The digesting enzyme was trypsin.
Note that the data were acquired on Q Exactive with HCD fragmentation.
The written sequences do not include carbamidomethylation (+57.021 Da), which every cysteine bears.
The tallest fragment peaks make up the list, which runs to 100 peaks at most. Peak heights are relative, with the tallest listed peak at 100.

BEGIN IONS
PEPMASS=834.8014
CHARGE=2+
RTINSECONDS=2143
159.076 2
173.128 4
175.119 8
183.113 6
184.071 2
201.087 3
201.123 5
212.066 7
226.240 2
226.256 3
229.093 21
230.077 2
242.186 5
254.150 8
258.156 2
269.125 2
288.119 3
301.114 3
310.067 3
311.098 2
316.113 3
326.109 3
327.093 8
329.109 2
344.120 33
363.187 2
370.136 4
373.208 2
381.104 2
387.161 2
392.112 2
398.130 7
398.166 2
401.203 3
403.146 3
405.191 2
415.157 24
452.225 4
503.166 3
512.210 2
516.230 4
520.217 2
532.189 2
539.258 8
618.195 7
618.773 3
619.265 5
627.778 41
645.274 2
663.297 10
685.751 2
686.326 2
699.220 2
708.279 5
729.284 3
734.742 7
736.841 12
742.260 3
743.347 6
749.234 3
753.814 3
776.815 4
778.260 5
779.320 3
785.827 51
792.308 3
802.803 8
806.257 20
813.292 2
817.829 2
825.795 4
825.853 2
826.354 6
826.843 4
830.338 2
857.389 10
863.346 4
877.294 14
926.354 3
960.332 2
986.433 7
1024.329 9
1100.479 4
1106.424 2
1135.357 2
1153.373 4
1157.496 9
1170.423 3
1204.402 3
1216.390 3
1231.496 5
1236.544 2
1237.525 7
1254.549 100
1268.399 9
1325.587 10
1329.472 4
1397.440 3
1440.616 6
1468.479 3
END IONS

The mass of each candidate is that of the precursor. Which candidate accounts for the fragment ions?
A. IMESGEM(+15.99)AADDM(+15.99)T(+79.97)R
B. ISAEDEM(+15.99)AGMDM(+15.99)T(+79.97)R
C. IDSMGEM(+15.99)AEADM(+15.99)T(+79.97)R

B, that is, ISAEDEM(+15.99)AGMDM(+15.99)T(+79.97)R. The matched b and y ions number 4 for A, 20 for B and 4 for C.

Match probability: 99%
What each peak is: a2 173.128, y1 175.119, b2-H2O 183.113, b2 201.123, b3-H2O 254.150, y2-H3PO4 258.156, internal-SAE 288.119, internal-AED 316.113, a4 373.208, internal-DEM(+15.99) 392.112, b4 401.203, internal-SAED 403.146, y3-H3PO4 405.191, y3 503.166, b5 516.230, y4-H3PO4 520.217, y4 618.195, b6 645.274, y12-H3PO4++ 685.751, y11++ 699.220, y6-H3PO4 708.279, y12++ 734.742, y6-CH4SO 742.260, y5 749.234, y13++ 778.260, y7-H3PO4 779.320, b7 792.308, prec-CH4SO++ 802.803, y6 806.257, y7-CH4SO 813.292, prec-H2O++ 825.795, b8 863.346, y7 877.294, y8-H3PO4 926.354, y8-CH4SO 960.332, y8 1024.329, y9-H2O 1135.357, y9 1153.373, y10-H3PO4 1170.423, y10-CH4SO 1204.402, y10 1268.399, y11 1397.440, y12 1468.479
Probably mixed in: NNDAPGNENGFSGGYR, charge 2, m/z 834.86; its peaks: b2 229.093, b3 344.120, b4 415.157, y4 452.225, b5 512.210, y5 539.258, y6 686.326, y7 743.347, y8 857.389, y9 986.433, y10 1100.479, y11 1157.496, y12 1254.549, y13 1325.587, y14 1440.616